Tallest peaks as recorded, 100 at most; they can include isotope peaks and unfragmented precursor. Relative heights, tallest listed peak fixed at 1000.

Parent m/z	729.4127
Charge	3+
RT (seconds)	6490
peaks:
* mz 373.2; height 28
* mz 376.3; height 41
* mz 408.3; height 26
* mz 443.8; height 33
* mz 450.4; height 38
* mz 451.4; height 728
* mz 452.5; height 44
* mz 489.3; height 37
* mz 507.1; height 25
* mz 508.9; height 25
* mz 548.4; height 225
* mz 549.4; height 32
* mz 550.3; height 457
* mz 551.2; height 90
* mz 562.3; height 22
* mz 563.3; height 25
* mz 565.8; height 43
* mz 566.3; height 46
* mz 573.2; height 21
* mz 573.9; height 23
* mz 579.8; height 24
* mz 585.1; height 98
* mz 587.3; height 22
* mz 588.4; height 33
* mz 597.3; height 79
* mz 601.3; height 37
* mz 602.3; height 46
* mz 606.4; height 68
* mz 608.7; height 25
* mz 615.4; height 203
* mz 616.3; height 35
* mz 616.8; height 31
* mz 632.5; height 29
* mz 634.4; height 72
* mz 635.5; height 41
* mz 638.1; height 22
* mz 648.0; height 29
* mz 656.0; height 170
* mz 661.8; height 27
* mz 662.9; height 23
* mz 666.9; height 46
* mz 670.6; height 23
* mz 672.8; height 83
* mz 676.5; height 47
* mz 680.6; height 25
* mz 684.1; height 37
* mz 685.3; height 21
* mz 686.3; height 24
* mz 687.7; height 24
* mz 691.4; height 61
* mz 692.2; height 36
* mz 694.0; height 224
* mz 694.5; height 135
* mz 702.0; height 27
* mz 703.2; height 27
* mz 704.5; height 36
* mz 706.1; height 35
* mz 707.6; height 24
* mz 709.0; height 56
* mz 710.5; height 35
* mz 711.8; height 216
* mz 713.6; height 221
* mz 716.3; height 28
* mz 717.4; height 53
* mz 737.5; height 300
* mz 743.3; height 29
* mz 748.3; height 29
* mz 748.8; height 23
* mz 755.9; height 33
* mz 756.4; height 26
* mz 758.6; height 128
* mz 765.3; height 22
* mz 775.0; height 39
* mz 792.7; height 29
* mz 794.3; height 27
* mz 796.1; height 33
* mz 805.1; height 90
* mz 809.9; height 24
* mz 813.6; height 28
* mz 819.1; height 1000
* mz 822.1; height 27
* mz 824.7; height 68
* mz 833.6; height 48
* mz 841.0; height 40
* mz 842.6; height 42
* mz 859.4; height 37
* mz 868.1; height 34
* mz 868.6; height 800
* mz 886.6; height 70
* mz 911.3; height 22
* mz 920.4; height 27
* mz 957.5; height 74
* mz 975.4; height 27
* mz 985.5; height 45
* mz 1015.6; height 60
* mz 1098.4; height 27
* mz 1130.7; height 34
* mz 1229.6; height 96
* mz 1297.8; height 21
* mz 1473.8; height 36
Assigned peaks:
451.4,y1
550.3,y2
713.6,y3
842.6,y4
957.5,y5
376.3,b1
489.3,b2
602.3,b3
758.6,b5
886.6,b6
1015.6,b7
1130.7,b8
1229.6,b9
615.4,b9²⁺
672.8,b10²⁺
1473.8,b11
737.5,b11²⁺
819.1,b12²⁺
868.6,b13²⁺
452.5,y1 isotope
551.2,y2 isotope
Peptide: (+304.21)-ALLGVQEDVDEYVK(+304.21)
Match confidence: 99%
PTMs: a TMTpro tag on the N-terminus and a TMTpro tag on K14
Precursor mass error: +1.6 ppm
Matched intensity: 56%
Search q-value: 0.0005
From protein: Reticulocalbin-2 (Rcn2, Q8BP92)
Residues: 46-59
Neutral mass: 2185.216 Da
Specificity: one end was not made by the enzyme

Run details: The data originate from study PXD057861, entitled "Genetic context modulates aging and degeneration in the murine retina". The sample analysed here came from Mus musculus. Sample conditions: material: retina; mixed conditions: nine mouse strains at 4, 12 and 18 months, both sexes, plus pooled carrier channel. Digestion protease: trypsin. Measured on Orbitrap Eclipse (CID). Expect fragment mass errors of up to 0.5 m/z.